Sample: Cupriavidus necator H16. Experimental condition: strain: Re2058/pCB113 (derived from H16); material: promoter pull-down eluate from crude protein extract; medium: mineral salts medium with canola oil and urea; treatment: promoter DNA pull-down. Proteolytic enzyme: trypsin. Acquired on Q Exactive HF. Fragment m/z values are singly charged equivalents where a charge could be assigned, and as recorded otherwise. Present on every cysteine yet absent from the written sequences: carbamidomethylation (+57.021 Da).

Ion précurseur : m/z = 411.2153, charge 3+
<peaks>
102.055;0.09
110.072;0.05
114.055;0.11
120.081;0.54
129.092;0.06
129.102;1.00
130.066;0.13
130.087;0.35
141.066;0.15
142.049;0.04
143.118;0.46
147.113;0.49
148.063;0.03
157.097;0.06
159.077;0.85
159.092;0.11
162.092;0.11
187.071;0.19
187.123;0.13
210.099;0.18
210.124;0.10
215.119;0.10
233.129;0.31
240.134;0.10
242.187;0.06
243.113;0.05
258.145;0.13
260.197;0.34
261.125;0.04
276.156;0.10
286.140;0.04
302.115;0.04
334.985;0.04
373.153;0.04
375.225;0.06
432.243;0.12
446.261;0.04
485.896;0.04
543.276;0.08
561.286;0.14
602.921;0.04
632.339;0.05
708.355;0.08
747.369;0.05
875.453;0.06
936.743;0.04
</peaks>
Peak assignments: 129.102 [y_1-H2O+] | 130.087 [y_1-NH3+] | 147.113 [y_1+] | 159.077 [a_2+] | 159.092 [immonium W] | 187.071 [b_2+] | 215.119 [y_4-NH3++] | 242.187 [y_2-H2O+] | 260.197 [y_2+] | 373.153 [internal DWA] | 375.225 [y_3+] | 446.261 [y_4+] | 632.339 [y_5+] | 747.369 [y_6+] | 875.453 [y_7+]
Suggested sequence: DAGIKDWADLK, 0.99
Modified residues: none | Elemental formula: C55H86N14O18 | Calculated monoisotopic mass: 1230.6245 Da | Precursor mass error: -0.3 ppm | Share of listed intensity explained: 51% | Bond coverage: 8 of 10 | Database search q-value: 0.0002 | Protein match: ABC-type transporter, periplasmic component: PAAT family (H16_A0472, Q0KEE9) | Position in protein: 139-149 | Order not fixed by the main ion series: D1-A2, G3-I4